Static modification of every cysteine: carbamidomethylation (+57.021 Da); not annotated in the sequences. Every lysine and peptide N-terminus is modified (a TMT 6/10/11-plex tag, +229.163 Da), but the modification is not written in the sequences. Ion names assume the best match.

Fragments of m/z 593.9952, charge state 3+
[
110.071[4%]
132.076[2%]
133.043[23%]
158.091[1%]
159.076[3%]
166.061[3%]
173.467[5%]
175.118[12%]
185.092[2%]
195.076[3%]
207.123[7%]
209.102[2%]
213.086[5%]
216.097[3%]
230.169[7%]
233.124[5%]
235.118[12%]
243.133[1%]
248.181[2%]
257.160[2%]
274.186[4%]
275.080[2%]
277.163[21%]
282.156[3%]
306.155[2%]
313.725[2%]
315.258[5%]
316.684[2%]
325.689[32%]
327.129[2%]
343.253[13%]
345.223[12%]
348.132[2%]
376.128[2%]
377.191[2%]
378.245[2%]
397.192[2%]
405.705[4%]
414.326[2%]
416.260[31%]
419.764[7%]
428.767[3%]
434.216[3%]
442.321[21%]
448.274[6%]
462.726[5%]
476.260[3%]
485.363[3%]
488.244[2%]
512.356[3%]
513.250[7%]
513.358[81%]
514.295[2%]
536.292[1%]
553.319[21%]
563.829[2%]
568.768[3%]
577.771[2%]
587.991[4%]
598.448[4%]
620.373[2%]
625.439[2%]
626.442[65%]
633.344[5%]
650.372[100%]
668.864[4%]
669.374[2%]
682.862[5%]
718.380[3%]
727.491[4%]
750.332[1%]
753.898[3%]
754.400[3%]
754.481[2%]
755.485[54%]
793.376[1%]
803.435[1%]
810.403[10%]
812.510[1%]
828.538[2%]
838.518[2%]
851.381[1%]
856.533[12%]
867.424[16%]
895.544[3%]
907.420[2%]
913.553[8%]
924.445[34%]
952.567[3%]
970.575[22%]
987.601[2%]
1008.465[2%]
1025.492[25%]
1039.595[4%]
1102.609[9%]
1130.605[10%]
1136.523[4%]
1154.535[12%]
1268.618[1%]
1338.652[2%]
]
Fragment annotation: 175.118 is y1+ +R, 274.186 is y2+ +V, 345.223 is y3+ +A, 416.260 is y4+ +A, 553.319 is y5+ +H, 277.163 is y5++, 650.372 is y6+ +P, 325.689 is y6++, 810.403 is y7+ +C, 405.705 is y7++, 867.424 is y8+ +G, 434.216 is y8++, 924.445 is y9+ +G, 462.726 is y9++, 1025.492 is y10+ +T, 513.250 is y10++, 1154.535 is y11+ +E, 577.771 is y11++, 1338.652 is y13+ +AI, 343.253 is b1+ +I, 442.321 is b2+ +V, 513.358 is b3+ +A, 626.442 is b4+ +I, 755.485 is b5+ +E, 856.533 is b6+ +T, 913.553 is b7+ +G, 970.575 is b8+ +G, 1130.605 is b9+ +C, 682.862 is b11++ +PH, 718.380 is b12++ +A, 753.898 is b13++ +A, 803.435 is b14++ +V, 158.091 is y1-NH3+, 257.160 is y2-NH3+, 536.292 is y5-NH3+, 633.344 is y6-NH3+, 793.376 is y7-NH3+, 397.192 is y7-NH3++, 907.420 is y9-NH3+, 1008.465 is y10-NH3+, 1136.523 is y11-H2O+, 568.768 is y11-H2O++, 838.518 is b6-H2O+, 895.544 is b7-H2O+, 952.567 is b8-H2O+, 315.258 is a1+, 414.326 is a2+, 485.363 is a3+, 598.448 is a4+, 727.491 is a5+, 828.538 is a6+, 1102.609 is a9+, 587.991 is precursor-H2O+++, 159.076 is int(TG), 207.123 is int(PH-CO), 209.102 is int(HA), 216.097 is int(TGG), 235.118 is int(PH), 243.133 is int(IE), 275.080 is int(GGC), 306.155 is int(PHA), 376.128 is int(TGGC), 377.191 is int(PHAA), 476.260 is int(PHAAV), 110.071 is immonium H, 133.043 is immonium C(cam), 230.169 is cleaved tag, 754.400 is b13++ iso1
Peptide candidates: {"IVAIETGGCPHAAVR": "firm, 99%"}
Chemical formula: C74[13C]4H131N22[15N]O22S
Theoretical neutral mass: 1778.9664 Da
Matched intensity: 90%
Neutral mass: 1778.964 Da

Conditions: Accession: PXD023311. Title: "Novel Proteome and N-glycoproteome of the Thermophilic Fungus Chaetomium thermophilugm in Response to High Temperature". Species sampled: Thermochaetoides thermophila. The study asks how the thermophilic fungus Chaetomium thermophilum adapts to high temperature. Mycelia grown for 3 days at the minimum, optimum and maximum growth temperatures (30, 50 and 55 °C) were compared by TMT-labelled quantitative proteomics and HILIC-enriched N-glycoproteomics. Sample conditions: strain: CGMCC 3.17990; material: mycelium; medium: CCM medium; time: 3 days growth; temperature: 30, 50 and 55 °C mixed in one TMT set; fraction: 11. The proteins underwent trypsin digestion. MS instrument: Q Exactive Plus | fragmentation: HCD.